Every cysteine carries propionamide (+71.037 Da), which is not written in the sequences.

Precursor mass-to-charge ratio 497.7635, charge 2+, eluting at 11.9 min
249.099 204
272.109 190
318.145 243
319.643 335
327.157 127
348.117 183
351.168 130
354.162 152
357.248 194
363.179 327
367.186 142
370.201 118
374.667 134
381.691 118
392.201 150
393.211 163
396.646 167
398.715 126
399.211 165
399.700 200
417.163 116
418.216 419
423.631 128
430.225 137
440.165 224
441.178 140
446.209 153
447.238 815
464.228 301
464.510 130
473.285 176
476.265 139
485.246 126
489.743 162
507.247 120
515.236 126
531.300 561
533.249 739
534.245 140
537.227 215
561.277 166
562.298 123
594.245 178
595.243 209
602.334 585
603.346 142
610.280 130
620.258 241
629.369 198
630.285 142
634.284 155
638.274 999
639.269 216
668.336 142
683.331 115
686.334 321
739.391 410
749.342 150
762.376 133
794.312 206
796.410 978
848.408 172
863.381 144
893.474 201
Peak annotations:
272.11	internal-CP
319.64	b6(2+)
357.25	y3
363.18	internal-PGHA
370.20	y6(2+)
398.72	y7(2+)
446.21	b5-H2O
447.24	y8(2+)
464.23	b5
531.30	y4
537.23	internal-PGHAC
602.33	y5
610.28	a6
620.26	b6-H2O
634.28	internal-PGHACP
638.27	b6
739.39	y6
796.41	y7
848.41	b8
893.47	y8
Potential peptides:
  TPGHACPIK	confident, 99%
Formula: C43H71N13O12S | Calculated monoisotopic mass: 993.5066 Da | Cleavages seen: 7 of 8 | Protein match: Fructose-bisphosphate aldolase C (ALDOC, P09972) | Location: 235-243 | Protein's organism: Homo sapiens | Neutral mass: 993.512 Da | Specificity: one end was not made by the enzyme | Residues whose order the peaks leave open: P7-I8

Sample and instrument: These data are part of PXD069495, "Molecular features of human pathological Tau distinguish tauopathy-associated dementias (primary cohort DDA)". The sample originates from Homo sapiens. Sample conditions: material: cerebral cortex; clinical group: Alzheimer disease; extract: sarkosyl-insoluble fraction. Protein digestion was performed with trypsin. The experiment used timsTOF Pro as its mass spectrometer.